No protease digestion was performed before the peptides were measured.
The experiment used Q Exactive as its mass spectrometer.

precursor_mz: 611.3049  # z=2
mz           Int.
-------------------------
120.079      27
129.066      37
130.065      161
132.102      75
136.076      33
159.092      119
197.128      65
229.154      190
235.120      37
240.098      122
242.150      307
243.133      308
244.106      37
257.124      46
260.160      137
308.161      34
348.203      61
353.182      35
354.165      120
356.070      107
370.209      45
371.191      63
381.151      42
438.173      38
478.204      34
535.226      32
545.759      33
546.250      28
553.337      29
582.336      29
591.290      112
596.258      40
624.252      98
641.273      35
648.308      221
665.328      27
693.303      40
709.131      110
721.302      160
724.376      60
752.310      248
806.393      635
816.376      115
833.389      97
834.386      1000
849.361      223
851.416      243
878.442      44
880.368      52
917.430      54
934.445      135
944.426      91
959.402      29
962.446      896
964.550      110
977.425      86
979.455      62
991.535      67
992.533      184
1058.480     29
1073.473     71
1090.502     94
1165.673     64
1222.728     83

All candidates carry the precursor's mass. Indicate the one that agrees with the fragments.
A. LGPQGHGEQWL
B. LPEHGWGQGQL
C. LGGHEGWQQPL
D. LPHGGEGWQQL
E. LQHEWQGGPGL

LPHGGEGWQQL, listed as D.

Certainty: very high, 99%
Ion assignments:
mz,ion
132.10,y1+
159.09,imm(W)
235.12,int. PH
242.15,y2-H2O+
243.13,y2-NH3+
244.11,int. GW
257.12,int. QQ
260.16,y2+
348.20,b3+
370.21,y3-H2O+
371.19,y3-NH3+
381.15,int. HGGE
478.20,int. PHGGE
535.23,int. PHGGEG
545.76,b10++
546.25,y10-NH3++
591.29,b6+
648.31,b7+
806.39,a8+
816.38,b8-H2O+
834.39,b8+
934.45,a9+
944.43,b9-H2O+
962.45,b9+
1073.47,b10-NH3+
1090.50,b10+